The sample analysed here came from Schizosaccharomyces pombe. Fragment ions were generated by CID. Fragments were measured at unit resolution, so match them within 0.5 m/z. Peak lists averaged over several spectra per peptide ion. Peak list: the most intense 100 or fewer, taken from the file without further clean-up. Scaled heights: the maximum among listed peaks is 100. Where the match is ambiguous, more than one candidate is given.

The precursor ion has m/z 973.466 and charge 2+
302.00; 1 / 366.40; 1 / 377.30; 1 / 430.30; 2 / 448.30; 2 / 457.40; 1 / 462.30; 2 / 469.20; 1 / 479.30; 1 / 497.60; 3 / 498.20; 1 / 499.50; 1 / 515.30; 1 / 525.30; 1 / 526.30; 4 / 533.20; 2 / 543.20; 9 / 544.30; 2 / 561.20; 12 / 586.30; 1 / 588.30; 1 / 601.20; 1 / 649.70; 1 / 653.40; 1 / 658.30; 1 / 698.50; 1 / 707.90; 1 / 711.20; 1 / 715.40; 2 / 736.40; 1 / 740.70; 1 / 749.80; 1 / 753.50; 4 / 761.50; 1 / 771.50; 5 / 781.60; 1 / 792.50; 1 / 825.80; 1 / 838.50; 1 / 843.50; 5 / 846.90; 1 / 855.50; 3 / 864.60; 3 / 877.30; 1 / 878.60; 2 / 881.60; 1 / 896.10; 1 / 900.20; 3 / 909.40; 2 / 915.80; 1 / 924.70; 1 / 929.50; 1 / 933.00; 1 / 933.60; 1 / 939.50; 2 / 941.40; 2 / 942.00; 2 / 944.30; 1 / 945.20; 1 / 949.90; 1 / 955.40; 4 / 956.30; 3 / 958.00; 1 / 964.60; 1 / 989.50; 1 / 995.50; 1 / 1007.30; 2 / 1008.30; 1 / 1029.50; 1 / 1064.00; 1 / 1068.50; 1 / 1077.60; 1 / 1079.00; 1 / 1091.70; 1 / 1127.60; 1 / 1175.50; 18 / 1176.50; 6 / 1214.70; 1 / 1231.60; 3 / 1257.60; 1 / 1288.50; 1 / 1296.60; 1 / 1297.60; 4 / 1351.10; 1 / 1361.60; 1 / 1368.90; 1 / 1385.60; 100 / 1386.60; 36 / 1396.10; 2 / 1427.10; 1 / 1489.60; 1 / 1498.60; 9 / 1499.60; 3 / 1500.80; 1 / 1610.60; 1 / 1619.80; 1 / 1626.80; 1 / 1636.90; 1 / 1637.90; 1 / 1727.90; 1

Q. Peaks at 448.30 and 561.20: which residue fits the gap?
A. The residue mass of leucine or isoleucine (L/I) is 113.08, which matches the gap of 112.90.

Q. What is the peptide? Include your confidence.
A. AM(+15.99)TQIPLPAEYEEFYK
Reliability: confident
Runners-up: none

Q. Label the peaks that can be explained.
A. y7 1007.30, y9 1175.50, y11 1385.60, y12 1498.60, y14^2+ 864.60, b4 448.30, b5 561.20, b7 771.50, b11 1231.60, y14-H2O^2+ 855.50, b4-H2O 430.30, b5-H2O 543.20, b7-H2O 753.50, y7 isotope 1008.30, y9 isotope 1176.50, y11 isotope 1386.60, y12 isotope 1499.60

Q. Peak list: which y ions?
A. y7, y9, y11, y12 and y14.

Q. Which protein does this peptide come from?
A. Poly(A) ribonuclease pop2 (caf1, O74856), residues 181 to 196.